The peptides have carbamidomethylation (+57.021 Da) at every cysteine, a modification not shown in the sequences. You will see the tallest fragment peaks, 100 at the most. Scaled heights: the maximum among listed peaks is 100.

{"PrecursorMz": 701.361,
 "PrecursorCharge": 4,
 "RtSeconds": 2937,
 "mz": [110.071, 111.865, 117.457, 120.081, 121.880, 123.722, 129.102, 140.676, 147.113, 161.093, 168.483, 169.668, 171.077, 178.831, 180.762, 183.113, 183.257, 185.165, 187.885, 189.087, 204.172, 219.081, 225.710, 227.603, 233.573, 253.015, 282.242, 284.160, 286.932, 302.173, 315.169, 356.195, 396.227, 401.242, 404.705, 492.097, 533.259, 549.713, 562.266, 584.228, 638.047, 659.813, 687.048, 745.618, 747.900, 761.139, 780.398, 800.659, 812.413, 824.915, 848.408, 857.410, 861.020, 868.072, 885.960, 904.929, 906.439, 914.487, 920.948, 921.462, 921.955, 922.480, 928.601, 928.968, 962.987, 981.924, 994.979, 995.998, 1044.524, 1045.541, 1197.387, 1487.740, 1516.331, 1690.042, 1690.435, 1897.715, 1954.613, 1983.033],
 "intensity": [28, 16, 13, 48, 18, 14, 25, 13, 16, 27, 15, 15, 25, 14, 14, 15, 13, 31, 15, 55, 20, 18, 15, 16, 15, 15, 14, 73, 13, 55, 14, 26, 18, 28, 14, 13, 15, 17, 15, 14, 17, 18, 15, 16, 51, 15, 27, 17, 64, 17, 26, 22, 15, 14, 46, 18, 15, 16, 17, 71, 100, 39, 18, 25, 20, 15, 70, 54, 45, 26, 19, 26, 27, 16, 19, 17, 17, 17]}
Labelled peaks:
ion	m/z
y1	147.113
y12^2	747.900
y13^2	812.413
y14^2	885.960
y15^2	921.462
y16^2	994.979
y17^2	1044.524
b2	189.087
b3	302.173
b4	401.242
y1-H2O	129.102
y16-CH4SO^2	962.987
b2-H2O	171.077
b3-H2O	284.160
a2	161.093
int VAGS	315.169
imm H	110.071
imm F	120.081
Proposed peptides:
1. STLVAGSVVM(+15.99)AFEEVCPDRIDLIHK, very likely, 90%
Modifications: oxidation on M10
Calculated mass: 2801.4092 Da
Bond coverage: 10 of 24
Organism: Homo sapiens
Observed mass: 2801.415 Da
Order not fixed by the main ion series: S1-T2, A5-V8, E14-H24

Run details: Sample organism: Homo sapiens. Digestion was done with trypsin. Fragmentation mode: HCD.